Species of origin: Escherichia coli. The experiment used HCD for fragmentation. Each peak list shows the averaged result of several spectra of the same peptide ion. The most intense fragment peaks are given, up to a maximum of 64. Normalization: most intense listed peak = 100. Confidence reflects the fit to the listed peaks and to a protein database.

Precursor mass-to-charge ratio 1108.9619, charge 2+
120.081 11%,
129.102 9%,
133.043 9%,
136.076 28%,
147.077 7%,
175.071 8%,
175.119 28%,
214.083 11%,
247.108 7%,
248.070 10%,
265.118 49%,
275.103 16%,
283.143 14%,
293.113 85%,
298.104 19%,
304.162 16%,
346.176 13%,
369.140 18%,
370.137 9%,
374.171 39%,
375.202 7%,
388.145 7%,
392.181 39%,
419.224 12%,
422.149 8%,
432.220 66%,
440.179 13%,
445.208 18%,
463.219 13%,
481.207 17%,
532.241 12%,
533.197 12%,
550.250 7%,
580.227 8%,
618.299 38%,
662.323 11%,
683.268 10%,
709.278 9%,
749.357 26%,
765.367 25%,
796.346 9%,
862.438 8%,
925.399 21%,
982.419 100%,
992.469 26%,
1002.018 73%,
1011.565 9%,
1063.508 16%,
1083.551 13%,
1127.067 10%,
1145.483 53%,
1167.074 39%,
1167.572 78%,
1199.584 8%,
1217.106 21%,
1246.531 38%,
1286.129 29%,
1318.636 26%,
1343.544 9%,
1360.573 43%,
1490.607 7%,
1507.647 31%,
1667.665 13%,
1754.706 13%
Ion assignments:
- 175.119: y1
- 304.162: y2
- 375.202: y3
- 432.220: y4
- 618.299: y5
- 765.367: y6
- 925.399: y7
- 982.419: y8
- 1145.483: y9
- 1246.531: y10
- 1360.573: y11
- 1507.647: y12
- 1667.665: y13
- 1754.706: y14
- 293.113: b2
- 392.181: b3
- 463.219: b4
- 550.250: b5
- 1343.544: y11-NH3
- 1490.607: y12-NH3
- 275.103: b2-H2O
- 374.171: b3-H2O
- 445.208: b4-H2O
- 532.241: b5-H2O
- 265.118: a2
- 248.070: internal SC(+57.02)
- 422.149: internal C(+57.02)FN
- 120.081: imm. F
- 133.043: imm. C(cam)
- 136.076: imm. Y
Proposed peptide: EYVASC(+57.02)FNTYGC(+57.02)FWGAER (confident)
Elemental formula: C99H133N25O30S2
Calculated monoisotopic mass: 2215.9092 Da
Backbone bonds with an ion: 16 of 17
Protein: Ferrichrome outer membrane transporter/phage receptor (fhuA, P06971)
Protein positions: 720-737
Organism: Escherichia coli